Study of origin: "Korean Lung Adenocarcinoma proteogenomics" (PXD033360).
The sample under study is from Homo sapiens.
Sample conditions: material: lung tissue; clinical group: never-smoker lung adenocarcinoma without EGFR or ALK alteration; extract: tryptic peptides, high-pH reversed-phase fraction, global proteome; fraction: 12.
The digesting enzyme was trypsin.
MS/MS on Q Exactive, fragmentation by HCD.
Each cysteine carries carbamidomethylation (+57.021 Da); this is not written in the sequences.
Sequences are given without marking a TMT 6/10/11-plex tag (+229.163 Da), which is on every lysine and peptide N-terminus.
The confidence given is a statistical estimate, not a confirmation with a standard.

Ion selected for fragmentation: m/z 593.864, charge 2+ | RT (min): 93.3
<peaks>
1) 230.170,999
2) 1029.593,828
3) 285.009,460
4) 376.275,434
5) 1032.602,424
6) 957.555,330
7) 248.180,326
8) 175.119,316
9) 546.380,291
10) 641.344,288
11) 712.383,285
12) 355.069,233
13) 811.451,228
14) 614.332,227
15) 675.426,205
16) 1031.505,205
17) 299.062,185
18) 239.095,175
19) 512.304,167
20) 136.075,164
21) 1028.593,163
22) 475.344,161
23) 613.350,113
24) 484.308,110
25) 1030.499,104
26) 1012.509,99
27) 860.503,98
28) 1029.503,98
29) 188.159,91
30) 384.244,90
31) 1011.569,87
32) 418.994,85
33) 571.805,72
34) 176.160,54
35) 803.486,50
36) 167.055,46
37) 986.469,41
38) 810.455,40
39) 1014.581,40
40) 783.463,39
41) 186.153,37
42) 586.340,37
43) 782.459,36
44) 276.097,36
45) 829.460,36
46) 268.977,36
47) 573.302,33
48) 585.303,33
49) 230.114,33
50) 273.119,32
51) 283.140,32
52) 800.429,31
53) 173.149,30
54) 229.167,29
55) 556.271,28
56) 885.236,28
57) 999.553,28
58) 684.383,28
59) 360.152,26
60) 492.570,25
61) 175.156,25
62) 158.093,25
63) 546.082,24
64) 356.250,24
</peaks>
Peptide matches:
- PGQEAVK [almost certain]
Matched intensity: 39% | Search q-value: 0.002 | Source protein: Thioredoxin domain-containing protein 5 (TXNDC5, Q8NBS9) | Organism: Homo sapiens | Precursor neutral mass: 1185.713 Da
Labelled peaks: 230.170 -> cleaved tag | 356.250 -> a2 | 376.275 -> y1 | 384.244 -> b2 | 475.344 -> y2 | 484.308 -> a3 | 512.304 -> b3 | 546.380 -> y3 | 613.350 -> a4 | 641.344 -> b4 | 675.426 -> y4 | 684.383 -> a5 | 712.383 -> b5 | 803.486 -> y5 | 811.451 -> b6 | 860.503 -> y6